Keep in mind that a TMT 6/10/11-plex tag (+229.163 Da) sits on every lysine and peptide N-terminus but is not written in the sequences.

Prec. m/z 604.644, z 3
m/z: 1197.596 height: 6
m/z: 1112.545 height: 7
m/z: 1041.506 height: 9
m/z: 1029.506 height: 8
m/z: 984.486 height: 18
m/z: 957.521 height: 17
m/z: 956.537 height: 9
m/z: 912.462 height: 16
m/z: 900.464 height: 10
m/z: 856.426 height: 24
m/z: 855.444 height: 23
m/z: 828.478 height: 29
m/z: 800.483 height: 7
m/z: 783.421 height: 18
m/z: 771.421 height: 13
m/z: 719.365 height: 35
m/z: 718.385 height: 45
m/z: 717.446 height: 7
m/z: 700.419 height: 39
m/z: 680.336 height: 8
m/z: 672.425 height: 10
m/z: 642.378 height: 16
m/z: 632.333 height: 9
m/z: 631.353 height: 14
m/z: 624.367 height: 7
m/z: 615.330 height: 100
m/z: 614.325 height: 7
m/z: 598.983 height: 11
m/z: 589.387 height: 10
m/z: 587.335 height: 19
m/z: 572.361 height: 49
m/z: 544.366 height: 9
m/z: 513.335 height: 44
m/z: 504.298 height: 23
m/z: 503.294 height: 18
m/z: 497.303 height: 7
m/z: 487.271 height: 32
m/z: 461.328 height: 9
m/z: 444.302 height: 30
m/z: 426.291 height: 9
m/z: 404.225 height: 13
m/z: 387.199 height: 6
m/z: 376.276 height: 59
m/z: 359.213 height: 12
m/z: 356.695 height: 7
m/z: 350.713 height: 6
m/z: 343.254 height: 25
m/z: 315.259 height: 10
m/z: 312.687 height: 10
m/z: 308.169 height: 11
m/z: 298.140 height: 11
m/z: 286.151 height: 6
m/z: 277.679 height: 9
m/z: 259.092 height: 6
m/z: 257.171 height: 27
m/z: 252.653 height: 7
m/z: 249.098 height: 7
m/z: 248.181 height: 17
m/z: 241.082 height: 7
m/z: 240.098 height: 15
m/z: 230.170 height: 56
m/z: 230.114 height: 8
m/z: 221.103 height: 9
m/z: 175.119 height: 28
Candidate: EQQPAEEEEHK
Estimated confidence: almost certain
Chemical formula: C71[13C]8H124N18[15N]2O28; Theoretical neutral mass: 1810.9103 Da; Intensity explained: 41%; Protein: Acinus, isoform A (Acn, Q9VJ12); Position in protein: 246-256; Organism: Drosophila melanogaster; Residues whose order the peaks leave open: P4-A5
Annotated peaks:
615.330 b3
376.276 y1
230.170 cleaved tag
513.335 y2
487.271 b2
257.171 y2^2+
587.335 a3
783.421 b5
642.378 y3
912.462 b6
771.421 y4
359.213 b1
298.140 internal PAE
312.687 y3-H2O^2+
900.464 y5
1041.506 b7
1029.506 y6
624.367 y3-H2O
1197.596 y8

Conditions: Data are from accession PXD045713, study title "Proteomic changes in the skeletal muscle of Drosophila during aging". The sample comes from Drosophila melanogaster. Experimental condition: run type: fraction series; strain: w1118; material: thorax (skeletal muscle), male; mixed conditions: age 1 week and 8 weeks; fraction: 12. Proteolysis: trypsin. Instrument = Orbitrap Fusion; fragmentation = HCD.